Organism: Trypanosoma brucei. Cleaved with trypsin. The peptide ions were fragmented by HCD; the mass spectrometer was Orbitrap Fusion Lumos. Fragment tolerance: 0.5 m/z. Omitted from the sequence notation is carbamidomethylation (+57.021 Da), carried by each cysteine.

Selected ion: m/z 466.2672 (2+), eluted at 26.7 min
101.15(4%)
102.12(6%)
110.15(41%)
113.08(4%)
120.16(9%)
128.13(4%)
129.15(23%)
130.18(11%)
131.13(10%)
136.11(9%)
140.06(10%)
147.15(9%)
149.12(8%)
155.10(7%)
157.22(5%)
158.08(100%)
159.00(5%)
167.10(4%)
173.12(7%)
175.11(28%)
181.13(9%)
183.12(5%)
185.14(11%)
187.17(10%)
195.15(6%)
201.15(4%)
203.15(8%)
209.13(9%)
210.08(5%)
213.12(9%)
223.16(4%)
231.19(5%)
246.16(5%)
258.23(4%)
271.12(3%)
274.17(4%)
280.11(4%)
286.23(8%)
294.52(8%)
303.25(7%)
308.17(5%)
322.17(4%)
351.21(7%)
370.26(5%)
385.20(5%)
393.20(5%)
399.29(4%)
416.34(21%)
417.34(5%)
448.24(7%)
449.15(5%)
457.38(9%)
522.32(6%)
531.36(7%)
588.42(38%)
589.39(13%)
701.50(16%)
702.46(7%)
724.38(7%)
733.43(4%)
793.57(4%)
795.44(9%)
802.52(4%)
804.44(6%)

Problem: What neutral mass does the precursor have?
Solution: It is 930.520 Da, since (m/z − 1.00728) × 2 gives that value.

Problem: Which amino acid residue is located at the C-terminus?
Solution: R, that is, arginine.

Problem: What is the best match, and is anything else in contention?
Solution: ETLGDLKR 0.99

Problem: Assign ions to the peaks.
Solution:
a1: 102.12
y1-H2O: 157.22
y1-NH3: 158.08
y1: 175.11
a2: 203.15
b2-H2O: 213.12
b2: 231.19
y2: 303.25
y3-NH3: 399.29
y3: 416.34
y3 iso1: 417.34
precursor-H2O²⁺: 457.38
y4: 531.36
y5: 588.42
y5 iso1: 589.39
y6: 701.50
y6 iso1: 702.46
y7: 802.52

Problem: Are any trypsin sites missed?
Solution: 1 (after K7).

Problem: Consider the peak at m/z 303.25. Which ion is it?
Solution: m/z 303.25 is due to y2, that is, the last 2 residues (KR), charge 1+.

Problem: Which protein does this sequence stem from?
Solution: Uncharacterized protein (Tb10.61.0680, Q387U8), residues 639 to 646.